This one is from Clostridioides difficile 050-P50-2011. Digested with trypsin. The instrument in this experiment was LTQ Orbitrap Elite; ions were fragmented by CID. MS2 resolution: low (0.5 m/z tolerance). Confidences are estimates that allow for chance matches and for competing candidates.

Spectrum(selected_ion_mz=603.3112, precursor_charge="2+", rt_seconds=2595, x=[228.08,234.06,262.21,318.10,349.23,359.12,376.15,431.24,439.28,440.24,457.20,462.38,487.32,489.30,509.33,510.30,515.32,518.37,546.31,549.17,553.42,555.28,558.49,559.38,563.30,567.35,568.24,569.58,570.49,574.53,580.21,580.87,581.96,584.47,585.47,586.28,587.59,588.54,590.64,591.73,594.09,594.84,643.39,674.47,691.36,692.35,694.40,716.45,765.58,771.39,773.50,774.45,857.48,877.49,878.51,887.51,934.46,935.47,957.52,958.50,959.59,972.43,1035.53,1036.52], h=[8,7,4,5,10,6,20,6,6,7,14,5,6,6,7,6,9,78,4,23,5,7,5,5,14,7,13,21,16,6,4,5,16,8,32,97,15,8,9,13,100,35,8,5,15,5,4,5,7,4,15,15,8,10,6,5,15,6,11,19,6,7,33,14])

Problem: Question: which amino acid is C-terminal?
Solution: Lysine, i.e. K.

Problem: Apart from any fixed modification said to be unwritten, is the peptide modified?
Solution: No modification to report.

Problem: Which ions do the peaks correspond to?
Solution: 234.06 (y2); 349.23 (y3); 462.38 (y4); 563.30 (y5); 691.36 (y6); 877.49 (y7); 439.28 (y7 2+); 934.46 (y8); 1035.53 (y9); 518.37 (y9 2+); 515.32 (b5); 643.39 (b6); 857.48 (b8); 972.43 (b9); 546.31 (y5-NH3); 487.32 (a5); 594.09 (precursor-H2O 2+); 692.35 (y6 iso1); 878.51 (y7 iso1); 935.47 (y8 iso1); 1036.52 (y9 iso1)

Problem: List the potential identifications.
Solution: AVTGWQTIDSK (prob. 99%)